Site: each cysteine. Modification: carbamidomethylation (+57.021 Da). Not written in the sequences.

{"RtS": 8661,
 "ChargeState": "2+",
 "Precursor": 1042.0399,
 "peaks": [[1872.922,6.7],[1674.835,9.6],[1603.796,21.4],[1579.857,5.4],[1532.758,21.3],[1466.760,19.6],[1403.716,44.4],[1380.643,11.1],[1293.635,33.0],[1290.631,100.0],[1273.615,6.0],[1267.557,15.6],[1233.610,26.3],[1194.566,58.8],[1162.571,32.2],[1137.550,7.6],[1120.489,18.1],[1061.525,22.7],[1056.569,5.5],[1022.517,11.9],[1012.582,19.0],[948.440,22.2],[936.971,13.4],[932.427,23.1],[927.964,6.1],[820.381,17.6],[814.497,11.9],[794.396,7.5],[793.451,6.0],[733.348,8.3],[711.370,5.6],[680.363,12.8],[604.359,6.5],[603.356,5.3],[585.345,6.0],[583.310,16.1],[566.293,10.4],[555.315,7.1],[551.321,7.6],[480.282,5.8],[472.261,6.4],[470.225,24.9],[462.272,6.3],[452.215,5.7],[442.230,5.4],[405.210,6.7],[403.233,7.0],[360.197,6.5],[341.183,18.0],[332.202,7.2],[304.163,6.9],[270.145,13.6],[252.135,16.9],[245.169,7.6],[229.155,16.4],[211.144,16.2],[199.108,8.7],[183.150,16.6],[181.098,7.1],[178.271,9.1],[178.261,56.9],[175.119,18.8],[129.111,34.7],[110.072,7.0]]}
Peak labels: {"y1+ +R": 175.119, "y2+ +E": 304.163, "y3+ +T": 405.210, "y6+ +AQE": 733.348, "y7+ +S": 820.381, "y8+ +Q": 948.440, "y9+ +L": 1061.525, "y10+ +T": 1162.571, "y11+ +A": 1233.610, "y12+ +G": 1290.631, "y13+ +L": 1403.716, "y14+ +E": 1532.758, "y15+ +A": 1603.796, "y16+ +A": 1674.835, "y18+ +PT": 1872.922, "y18++": 936.971, "b2+ +PL": 211.144, "b5+ +PTA": 480.282, "b6+ +A": 551.321, "b7+ +E": 680.363, "b8+ +L": 793.451, "y12-NH3+": 1273.615, "y18-H2O++": 927.964, "b5-H2O+": 462.272, "a2+": 183.150, "PT-H2O internal": 181.098, "PT internal": 199.108, "PTA-H2O internal": 252.135, "PTA internal": 270.145, "PTAA internal": 341.183, "PTAAE internal": 470.225, "PTAAEL internal": 583.310}
Plausible peptides:
- PLPTAAELGATLQSAQETER (99%)
Modified residues: none; Theoretical neutral mass: 2082.0593 Da; Explained intensity: 55%; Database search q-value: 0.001; From protein: Hypothetical conserved protein (RHE_CH04113, Q2K2T0); Taxon: Rhizobium etli; Order not shown by the fragments: P1-L2, P3-T4, A15-E17

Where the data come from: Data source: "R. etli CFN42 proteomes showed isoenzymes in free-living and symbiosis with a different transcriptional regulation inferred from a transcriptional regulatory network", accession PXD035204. Organism(s): Rhizobium etli CFN 42. Sample conditions: strain: CFN42; material: free-living cells; setting: free-living culture; time: 6 h growth; medium: minimal medium with ammonium chloride and succinate. The protease here was trypsin. Note that the data were acquired on LTQ with HCD fragmentation.